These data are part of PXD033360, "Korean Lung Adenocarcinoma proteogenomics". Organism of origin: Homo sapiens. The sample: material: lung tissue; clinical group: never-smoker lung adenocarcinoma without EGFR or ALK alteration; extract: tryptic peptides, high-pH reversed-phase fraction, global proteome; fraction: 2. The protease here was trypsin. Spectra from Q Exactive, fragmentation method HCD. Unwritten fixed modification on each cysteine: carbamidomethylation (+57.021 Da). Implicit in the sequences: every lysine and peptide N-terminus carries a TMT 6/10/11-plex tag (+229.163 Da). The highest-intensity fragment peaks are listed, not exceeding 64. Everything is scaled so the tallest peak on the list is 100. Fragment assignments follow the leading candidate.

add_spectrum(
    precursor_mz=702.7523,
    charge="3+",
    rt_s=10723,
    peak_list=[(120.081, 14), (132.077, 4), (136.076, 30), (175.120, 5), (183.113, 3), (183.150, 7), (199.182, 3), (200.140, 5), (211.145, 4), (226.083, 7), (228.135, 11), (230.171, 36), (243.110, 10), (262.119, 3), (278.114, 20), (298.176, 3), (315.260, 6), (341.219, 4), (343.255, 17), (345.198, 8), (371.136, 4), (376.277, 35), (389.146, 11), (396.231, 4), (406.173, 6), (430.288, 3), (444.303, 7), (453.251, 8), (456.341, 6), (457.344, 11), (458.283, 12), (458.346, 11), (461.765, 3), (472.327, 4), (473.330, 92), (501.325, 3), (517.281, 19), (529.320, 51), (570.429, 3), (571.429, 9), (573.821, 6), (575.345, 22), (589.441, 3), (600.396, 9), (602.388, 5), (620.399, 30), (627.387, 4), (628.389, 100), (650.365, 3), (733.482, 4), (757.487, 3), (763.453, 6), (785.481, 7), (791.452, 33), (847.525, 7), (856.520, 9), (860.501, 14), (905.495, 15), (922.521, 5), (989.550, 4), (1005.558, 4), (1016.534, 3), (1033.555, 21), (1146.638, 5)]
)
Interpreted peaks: {"y1 +K": 376.277, "y2 +P": 473.330, "y3 +F": 620.399, "y4 +I": 733.482, "y5 +N": 847.525, "b1 +D": 345.198, "b2 +L": 458.283, "b3 +A": 529.320, "b4 +V": 628.389, "b5 +Y": 791.452, "b6 +N": 905.495, "b7 +Q": 1033.555, "b8 +L": 1146.638, "y3-H2O": 602.388, "b7-NH3": 1016.534, "a2": 430.288, "a3": 501.325, "a4": 600.396, "a7": 1005.558, "int. LN-CO": 200.140, "int. LN": 228.135, "int. NQ": 243.110, "int. YN": 278.114, "int. LLN": 341.219, "int. YNQ": 406.173, "F immonium": 120.081, "Y immonium": 136.076, "tag ion": 230.171}
Peptide: DLAVYNQLLNIFPK
Posterior probability: 0.99
Other contenders: none
Modified residues: only the fixed ones; Molecular formula: C94[13C]8H162N20[15N]2O25; Calculated monoisotopic mass: 2105.2291 Da; Explained intensity: 70%; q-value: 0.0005; Protein match: Evolutionarily conserved signaling intermediate in Toll pathway, mitochondrial (ECSIT, Q9BQ95); Residues: 125-138; Organism: Homo sapiens; Precursor neutral mass: 2105.235 Da
Likely co-fragmented peptide: ITMPIAFNEPLSFLQR/3 at m/z 702.73, with y1 175.120, b2 444.303, b3 575.345, y5 650.365, y6 763.453, b5 785.481, b6 856.520, y7 860.501, y8 989.550